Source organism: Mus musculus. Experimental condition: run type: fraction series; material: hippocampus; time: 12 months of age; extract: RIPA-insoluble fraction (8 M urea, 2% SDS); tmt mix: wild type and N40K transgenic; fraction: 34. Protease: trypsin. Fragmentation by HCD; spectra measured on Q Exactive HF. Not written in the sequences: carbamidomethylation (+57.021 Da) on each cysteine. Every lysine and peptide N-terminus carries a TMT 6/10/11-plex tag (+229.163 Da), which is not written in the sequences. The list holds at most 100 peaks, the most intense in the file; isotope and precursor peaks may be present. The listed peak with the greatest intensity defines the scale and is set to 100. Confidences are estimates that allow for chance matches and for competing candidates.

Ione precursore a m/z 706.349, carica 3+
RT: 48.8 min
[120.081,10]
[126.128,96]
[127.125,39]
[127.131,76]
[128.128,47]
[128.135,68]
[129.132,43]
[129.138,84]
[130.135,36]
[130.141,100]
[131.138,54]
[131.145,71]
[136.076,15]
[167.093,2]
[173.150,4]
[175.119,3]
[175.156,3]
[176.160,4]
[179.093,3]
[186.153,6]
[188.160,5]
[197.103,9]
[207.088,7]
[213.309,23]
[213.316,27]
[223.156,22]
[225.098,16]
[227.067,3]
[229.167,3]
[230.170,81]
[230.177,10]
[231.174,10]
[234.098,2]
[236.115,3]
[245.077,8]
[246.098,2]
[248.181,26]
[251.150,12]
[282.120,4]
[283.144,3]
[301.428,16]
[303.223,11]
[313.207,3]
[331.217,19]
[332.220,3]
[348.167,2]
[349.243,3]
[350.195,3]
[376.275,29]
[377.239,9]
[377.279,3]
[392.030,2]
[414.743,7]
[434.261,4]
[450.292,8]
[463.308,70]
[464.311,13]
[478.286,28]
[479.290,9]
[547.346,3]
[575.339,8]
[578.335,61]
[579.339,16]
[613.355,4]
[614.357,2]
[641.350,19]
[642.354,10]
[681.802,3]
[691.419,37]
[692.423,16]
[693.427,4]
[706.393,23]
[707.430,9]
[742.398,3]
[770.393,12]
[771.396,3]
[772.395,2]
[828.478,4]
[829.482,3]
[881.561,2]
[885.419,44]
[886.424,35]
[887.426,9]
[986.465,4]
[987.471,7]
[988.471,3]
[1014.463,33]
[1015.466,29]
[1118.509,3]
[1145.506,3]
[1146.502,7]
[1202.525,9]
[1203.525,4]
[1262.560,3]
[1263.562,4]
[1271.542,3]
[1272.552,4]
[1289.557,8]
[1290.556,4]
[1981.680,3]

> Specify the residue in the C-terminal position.
Lysine, written K.

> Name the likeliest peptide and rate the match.
TFYEDEMGSHLDSK
Match confidence: 0.99

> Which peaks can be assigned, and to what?
130.141 is tag reporter; 126.128 is tag reporter; 129.138 is tag reporter; 230.170 is tag ion; 127.131 is tag reporter; 131.145 is tag reporter; 463.308 is y2; 128.135 is tag reporter; 578.335 is y3; 131.138 is tag reporter; 128.128 is tag reporter; 885.419 is b5; 129.132 is tag reporter; 127.125 is tag reporter; 691.419 is y4; 130.135 is tag reporter; 886.424 is b5 isotope; 1014.463 is b6; 1015.466 is b6 isotope; 376.275 is y1; 478.286 is b2; 223.156 is y2-H2O(2+); 331.217 is b1; 641.350 is b3; 579.339 is y3 isotope; 692.423 is y4 isotope; 225.098 is SH internal; 136.076 is Y immonium; 464.311 is y2 isotope; 251.150 is HL internal; 770.393 is b4; 303.223 is a1; 120.081 is F immonium; 231.174 is tag ion isotope; 642.354 is b3 isotope; 479.290 is b2 isotope; 887.426 is b5 2nd isotope; 197.103 is SH-CO internal; 1202.525 is b8; 1289.557 is b9; 450.292 is a2; 245.077 is ED internal; 414.743 is y5(2+); 207.088 is SH-H2O internal; 282.120 is GSH internal; 828.478 is y5; 986.465 is a6; 1290.556 is b9 isotope; 1203.525 is b8 isotope; 613.355 is a3; 693.427 is y4 2nd isotope; 1272.552 is b9-H2O isotope; 1271.542 is b9-H2O; 227.067 is ED-H2O internal; 829.482 is y5 isotope; 771.396 is b4 isotope; 377.279 is y1 isotope; 1145.506 is b7; 742.398 is a4; 332.220 is b1 isotope; 614.357 is a3 isotope; 772.395 is b4 2nd isotope

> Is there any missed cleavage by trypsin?
The peptide contains none.